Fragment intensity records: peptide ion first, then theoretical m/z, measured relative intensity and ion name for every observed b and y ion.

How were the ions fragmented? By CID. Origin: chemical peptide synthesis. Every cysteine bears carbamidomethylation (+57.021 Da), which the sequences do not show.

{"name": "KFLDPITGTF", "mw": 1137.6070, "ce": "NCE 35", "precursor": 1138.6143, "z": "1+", "mz": [389.255, 425.203, 504.282, 601.334, 635.340, 714.419, 750.367, 815.466, 863.451, 872.488, 973.535, 1010.519], "intensity": [300, 400, 2300, 200, 10000, 2900, 600, 2400, 100, 1801, 4600, 600], "assignment": ["b3", "y4", "b4", "b5", "y6", "b6", "y7", "b7", "y8", "b8", "b9", "y9"]}

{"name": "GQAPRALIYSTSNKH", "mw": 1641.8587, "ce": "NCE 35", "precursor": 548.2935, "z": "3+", "mz": [156.077, 186.087, 199.611, 243.127, 257.124, 284.172, 293.651, 337.167, 347.703, 354.177, 398.215, 404.245, 418.698, 475.241, 485.247, 510.278, 529.293, 531.783, 567.301, 581.315, 586.294, 623.333, 645.352, 673.326, 680.354, 693.878, 694.399, 729.397, 744.402, 793.426, 807.484, 836.390, 949.474, 970.547, 1057.579, 1359.702], "intensity": [800, 800, 200, 700, 600, 600, 600, 1700, 700, 200, 800, 1000, 3000, 1200, 3401, 2100, 2900, 5298, 600, 700, 3000, 900, 500, 10000, 800, 3401, 5298, 4399, 3201, 400, 6602, 3799, 400, 1300, 400, 200], "assignment": ["y1", "b2", "y3++", "y4++", "b3", "y2", "y5++", "y6++", "b7++", "b4", "y3", "b8++", "y7++", "y8++", "y4", "b5", "b10++", "y9++", "y10++", "b6", "y5", "b12++", "y11++", "y6", "b13++", "y12++", "b7", "y13++", "b14++", "y14++", "b8", "y7", "y8", "b9", "b10", "b13"]}

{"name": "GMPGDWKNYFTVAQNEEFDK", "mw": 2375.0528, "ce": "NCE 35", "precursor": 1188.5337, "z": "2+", "mz": [409.208, 538.251, 644.250, 649.287, 667.293, 698.821, 772.345, 781.336, 866.912, 886.388, 909.395, 959.952, 980.432, 1017.466, 1045.976, 1049.451, 1057.967, 1079.500, 1094.503, 1115.481, 1160.023, 1180.548, 1196.519, 1297.567, 1327.616, 1396.635, 1467.673, 1490.680, 1595.731, 1604.723, 1709.774, 1732.818, 1838.817, 1918.897, 1967.859], "intensity": [200, 400, 300, 100, 200, 100, 200, 800, 100, 400, 600, 3999, 4199, 200, 200, 800, 100, 1100, 10000, 700, 1600, 700, 300, 300, 1801, 1801, 500, 1200, 600, 2100, 200, 700, 200, 200, 300], "assignment": ["y3", "y4", "b6", "b11++", "y5", "b12++", "b7", "y6", "y14++", "b8", "y7", "y15++", "y8", "y16++", "y17++", "b9", "b18++", "y9", "y18++", "b19++", "y19++", "y10", "b10", "b11", "y11", "b12", "b13", "y12", "b14", "y13", "b15", "y14", "b16", "y15", "b17"]}

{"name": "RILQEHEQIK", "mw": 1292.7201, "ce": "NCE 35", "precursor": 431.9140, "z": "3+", "mz": [147.113, 256.171, 260.197, 270.192, 327.682, 383.277, 388.255, 389.222, 392.203, 453.743, 511.335, 512.775, 517.298, 569.317, 574.315, 640.378, 654.357, 777.437, 783.400, 906.479], "intensity": [1061, 152, 303, 454, 2273, 1970, 757, 2576, 303, 1818, 1515, 909, 10000, 303, 4697, 1666, 1061, 303, 454, 303], "assignment": ["y1", "b4++", "y2", "b2", "y5++", "b3", "y3", "b6++", "y6++", "b7++", "b4", "y8++", "y4", "y9++", "b9++", "b5", "y5", "b6", "y6", "b7"]}

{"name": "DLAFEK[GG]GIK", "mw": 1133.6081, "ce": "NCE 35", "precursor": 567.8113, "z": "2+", "mz": [229.118, 260.197, 300.155, 317.218, 344.703, 409.706, 418.237, 447.224, 453.756, 494.759, 510.298, 559.356, 576.266, 688.399, 818.404, 835.467, 875.426, 906.504, 988.510], "intensity": [4299, 400, 3601, 1801, 200, 200, 1200, 900, 10000, 200, 6401, 6699, 400, 5098, 1300, 9199, 600, 6099, 2600], "assignment": ["b2", "y2", "b3", "y3", "y5++", "b6++", "y6++", "b4", "y7++", "b8++", "y8++", "y4", "b5", "y5", "b6", "y6", "b7", "y7", "b8"]}

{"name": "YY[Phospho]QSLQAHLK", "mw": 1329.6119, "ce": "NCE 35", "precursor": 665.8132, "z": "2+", "mz": [260.197, 355.221, 397.256, 398.737, 407.100, 462.767, 468.293, 535.159, 536.218, 584.282, 592.760, 596.352, 622.191, 709.436, 735.275, 796.468, 863.333, 924.526, 934.371, 1071.430, 1167.556, 1184.514], "intensity": [1100, 400, 2400, 300, 8198, 400, 6602, 5898, 2100, 3601, 400, 10000, 2800, 4099, 2100, 9702, 1600, 9600, 1500, 2500, 600, 3401], "assignment": ["y2", "y6++", "y3", "y7++", "b2", "y8++", "y4", "b3", "b8++", "y9++", "b9++", "y5", "b4", "y6", "b5", "y7", "b6", "y8", "b7", "b8", "y9", "b9"]}

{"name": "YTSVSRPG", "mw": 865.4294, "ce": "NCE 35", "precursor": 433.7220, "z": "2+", "mz": [173.092, 265.118, 301.666, 329.193, 347.680, 352.150, 396.206, 416.225, 451.219, 515.294, 538.251, 602.326, 694.352, 703.373], "intensity": [700, 4199, 200, 500, 100, 200, 200, 10000, 400, 800, 200, 8701, 1100, 400], "assignment": ["y2", "b2", "y6++", "y3", "b6++", "b3", "b7++", "y4", "b4", "y5", "b5", "y6", "b6", "y7"]}

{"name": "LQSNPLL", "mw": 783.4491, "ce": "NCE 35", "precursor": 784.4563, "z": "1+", "mz": [242.150, 245.186, 329.182, 342.239, 443.225, 456.282, 540.278, 543.314, 653.362, 671.372], "intensity": [1600, 200, 300, 7202, 6802, 2200, 1400, 3601, 10000, 1300], "assignment": ["b2", "y2", "b3", "y3", "b4", "y4", "b5", "y5", "b6", "y6"]}

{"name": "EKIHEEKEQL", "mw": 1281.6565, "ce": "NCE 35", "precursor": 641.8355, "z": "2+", "mz": [258.145, 371.229, 456.725, 508.288, 513.267, 517.298, 576.288, 577.314, 646.341, 766.373, 775.383, 894.468, 912.442, 1023.511, 1025.526], "intensity": [1111, 2778, 1666, 3333, 2222, 1666, 10000, 3333, 555, 1666, 2778, 2222, 5557, 1111, 1666], "assignment": ["b2", "b3", "y7++", "b4", "y8++", "y4", "b9++", "y9++", "y5", "b6", "y6", "b7", "y7", "b8", "y8"]}

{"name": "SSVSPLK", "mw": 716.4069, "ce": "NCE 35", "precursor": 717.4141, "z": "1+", "mz": [260.197, 274.140, 357.250, 361.172, 444.282, 458.225, 543.350, 571.309, 630.382], "intensity": [600, 100, 10000, 500, 4199, 700, 1700, 1100, 300], "assignment": ["y2", "b3", "y3", "b4", "y4", "b5", "y5", "b6", "y6"]}

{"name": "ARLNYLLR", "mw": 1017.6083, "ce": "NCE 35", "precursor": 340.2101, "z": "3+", "mz": [144.605, 175.119, 201.147, 228.146, 282.679, 288.203, 309.672, 366.214, 396.242, 401.287, 422.756, 455.272, 564.350, 618.336], "intensity": [200, 300, 1000, 800, 600, 10000, 2800, 7402, 400, 4299, 300, 1100, 500, 2700], "assignment": ["y2++", "y1", "y3++", "b2", "y4++", "y2", "b5++", "b6++", "y6++", "y3", "b7++", "b4", "y4", "b5"]}

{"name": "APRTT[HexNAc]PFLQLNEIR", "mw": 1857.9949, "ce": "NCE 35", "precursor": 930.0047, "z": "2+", "mz": [288.203, 325.198, 417.246, 426.246, 531.289, 565.322, 644.373, 717.385, 721.886, 730.373, 767.909, 772.431, 786.407, 827.426, 842.949, 845.960, 885.515, 894.486, 974.494, 1032.584, 1087.578, 1129.636, 1215.637, 1328.721, 1433.763, 1442.764, 1534.811, 1571.806, 1684.891], "intensity": [2900, 300, 400, 300, 500, 700, 1100, 100, 100, 1000, 300, 1100, 200, 400, 500, 4800, 1899, 900, 300, 200, 700, 6802, 1100, 600, 800, 800, 1801, 10000, 2500], "assignment": ["y2", "b3", "y3", "b4", "y4", "y9++", "y5", "y10++", "b11++", "b5", "y11++", "y6", "b12++", "b6", "b13++", "y12++", "y7", "y13++", "b7", "y8", "b8", "y9", "b9", "b10", "y10", "b11", "y11", "b12", "b13"]}

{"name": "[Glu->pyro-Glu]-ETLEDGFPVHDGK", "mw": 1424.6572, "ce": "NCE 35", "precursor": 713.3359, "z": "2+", "mz": [204.134, 319.161, 326.171, 428.719, 455.214, 456.220, 486.233, 550.754, 555.289, 570.241, 607.296, 627.262, 652.341, 774.330, 799.410, 856.431, 871.383, 971.458, 1100.501, 1107.510, 1222.537, 1279.559], "intensity": [200, 700, 700, 200, 1000, 1801, 300, 400, 300, 700, 300, 2700, 10000, 900, 800, 4199, 200, 2000, 200, 900, 1899, 200], "assignment": ["y2", "y3", "b3", "y8++", "b4", "y4", "y9++", "y10++", "y5", "b5", "y11++", "b6", "y6", "b7", "y7", "y8", "b8", "y9", "y10", "b10", "b11", "b12"]}

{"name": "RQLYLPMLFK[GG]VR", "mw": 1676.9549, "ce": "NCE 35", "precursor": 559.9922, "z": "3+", "mz": [175.119, 199.629, 258.666, 274.187, 281.161, 285.167, 332.200, 337.703, 386.229, 388.742, 398.251, 451.749, 454.263, 502.789, 508.292, 516.325, 581.826, 640.863, 663.394, 674.398, 697.405, 702.895, 752.429, 761.434, 771.451, 776.478, 902.492, 907.518, 1004.571, 1015.576, 1162.644], "intensity": [600, 200, 200, 1300, 200, 100, 1000, 400, 1899, 1500, 400, 700, 200, 10000, 3101, 2900, 1000, 100, 5000, 5898, 200, 1200, 800, 300, 100, 2100, 2200, 500, 500, 900, 100], "assignment": ["y1", "b3++", "y3++", "y2", "b4++", "b2", "y4++", "b5++", "b6++", "y5++", "b3", "b7++", "y6++", "y7++", "b8++", "y3", "b9++", "y9++", "y4", "b5", "y10++", "b10++", "b11++", "y11++", "b6", "y5", "b7", "y6", "y7", "b8", "b9"]}